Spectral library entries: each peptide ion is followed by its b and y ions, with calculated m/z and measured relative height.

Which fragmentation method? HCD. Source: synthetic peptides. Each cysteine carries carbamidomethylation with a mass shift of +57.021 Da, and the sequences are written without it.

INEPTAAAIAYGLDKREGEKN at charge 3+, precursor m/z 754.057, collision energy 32
133.061 / 0.07 y1+
228.134 / 0.64 b2+
261.156 / 0.05 y2+
357.177 / 0.25 b3+
430.733 / 0.03 y7++
447.220 / 0.02 y4+
573.299 / 0.03 y10++
576.262 / 0.01 y5+
654.831 / 0.06 y11++
690.349 / 0.13 y12++
697.352 / 0.01 b7+
732.363 / 0.04 y6+
746.891 / 0.11 y13++
764.904 / 0.01 b15++
768.389 / 0.01 b8+
782.410 / 0.20 y14++
817.928 / 0.25 y15++
853.447 / 0.22 y16++
860.458 / 0.21 y7+
903.971 / 0.24 y17++
952.497 / 1.00 y18++
952.510 / 1.00 b10+
975.485 / 0.06 y8+
1000.508 / 0.01 b19++
1017.019 / 0.19 y19++
1074.040 / 0.13 y20++
1088.569 / 0.02 y9+
1145.591 / 0.17 y10+
1308.654 / 0.13 y11+
1379.691 / 0.18 y12+
1492.775 / 0.06 y13+
1563.812 / 0.04 y14+
1634.850 / 0.01 y15+

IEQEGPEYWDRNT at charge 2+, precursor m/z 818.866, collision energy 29
243.134 / 0.36 b2+
371.193 / 0.29 b3+
390.210 / 0.26 y3+
500.235 / 0.10 b4+
505.237 / 0.26 y4+
540.741 / 0.07 y8++
557.257 / 0.06 b5+
691.316 / 0.49 y5+
697.802 / 0.03 y11++
854.379 / 0.33 y6+
983.422 / 0.07 y7+
1080.474 / 0.51 y8+
1137.496 / 1.00 y9+
1266.539 / 0.42 y10+
1394.597 / 0.20 y11+

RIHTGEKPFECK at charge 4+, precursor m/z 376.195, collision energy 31
147.113 / 0.41 y1+
204.129 / 0.47 b3++
270.192 / 0.57 b2+
283.164 / 0.09 b5++
307.143 / 0.88 y2+
340.657 / 0.25 y5++
347.685 / 0.10 b6++
356.198 / 0.08 b9+++
404.705 / 0.14 y6++
407.251 / 0.59 b3+
436.186 / 0.22 y3+
452.556 / 0.13 b11+++
497.737 / 0.17 y8++
508.299 / 1.00 b4+
565.320 / 0.10 b5+
583.254 / 0.48 y4+
680.307 / 0.73 y5+
694.363 / 0.30 b6+